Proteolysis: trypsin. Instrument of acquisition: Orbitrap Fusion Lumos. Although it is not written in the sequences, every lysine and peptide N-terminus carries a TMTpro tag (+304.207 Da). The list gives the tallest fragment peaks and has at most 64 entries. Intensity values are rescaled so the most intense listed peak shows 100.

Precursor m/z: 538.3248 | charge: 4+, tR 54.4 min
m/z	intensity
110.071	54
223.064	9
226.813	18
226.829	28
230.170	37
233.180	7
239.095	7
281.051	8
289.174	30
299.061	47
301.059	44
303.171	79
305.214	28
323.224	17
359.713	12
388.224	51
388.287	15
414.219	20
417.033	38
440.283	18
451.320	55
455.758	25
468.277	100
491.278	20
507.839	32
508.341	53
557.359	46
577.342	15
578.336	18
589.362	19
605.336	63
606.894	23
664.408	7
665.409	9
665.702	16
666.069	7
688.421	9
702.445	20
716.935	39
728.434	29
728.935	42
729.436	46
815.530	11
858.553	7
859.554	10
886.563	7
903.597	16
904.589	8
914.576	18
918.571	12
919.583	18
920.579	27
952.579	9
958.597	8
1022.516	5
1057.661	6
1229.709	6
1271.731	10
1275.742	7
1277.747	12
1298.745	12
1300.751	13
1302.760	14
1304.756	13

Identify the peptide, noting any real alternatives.
YHLGYVTEKK
Certainty: 0.99

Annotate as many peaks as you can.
{"468.277": "b1+", "303.171": "b2++", "605.336": "b2+", "451.320": "y1+", "110.071": "imm(H)", "388.224": "b4++", "557.359": "y4++", "716.935": "y7++", "305.214": "cleaved tag", "606.894": "y5++", "440.283": "a1+", "577.342": "a2+", "359.713": "b3++", "688.421": "y6++"}